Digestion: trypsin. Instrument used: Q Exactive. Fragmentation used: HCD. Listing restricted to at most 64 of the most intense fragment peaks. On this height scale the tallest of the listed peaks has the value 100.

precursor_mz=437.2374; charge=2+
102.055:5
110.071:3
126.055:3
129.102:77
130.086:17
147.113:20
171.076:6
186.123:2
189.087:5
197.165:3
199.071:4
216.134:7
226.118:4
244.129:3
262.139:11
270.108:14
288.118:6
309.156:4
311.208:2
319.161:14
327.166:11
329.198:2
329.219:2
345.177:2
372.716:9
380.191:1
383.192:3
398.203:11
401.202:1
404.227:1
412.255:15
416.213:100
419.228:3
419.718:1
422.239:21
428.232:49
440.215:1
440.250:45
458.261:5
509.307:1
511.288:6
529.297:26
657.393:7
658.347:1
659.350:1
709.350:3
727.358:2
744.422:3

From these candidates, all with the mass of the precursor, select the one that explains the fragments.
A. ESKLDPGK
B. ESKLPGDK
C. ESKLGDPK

B - ESKLPGDK. Matched fragment ions of the b and y series: 10 for A, 12 for B and 10 for C.

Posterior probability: 99%
Assignments: y1 at 147.113, y2 at 262.139, y3 at 319.161, y4 at 416.213, y5 at 529.297, y6 at 657.393, y6 2+ at 329.198, y7 at 744.422, y7 2+ at 372.716, b3 at 345.177, b4 at 458.261, b7 at 727.358, y1-H2O at 129.102, y1-NH3 at 130.086, y2-H2O at 244.129, y4-H2O at 398.203, y5-H2O at 511.288, b2-H2O at 199.071, b3-H2O at 327.166, b4-H2O at 440.250, b7-H2O at 709.350, a1 at 102.055, a2 at 189.087, precursor-H2O 2+ at 428.232, int SK at 216.134, int PGD at 270.108, int SKL-H2O at 311.208, int SKL at 329.219, int LPGD at 383.192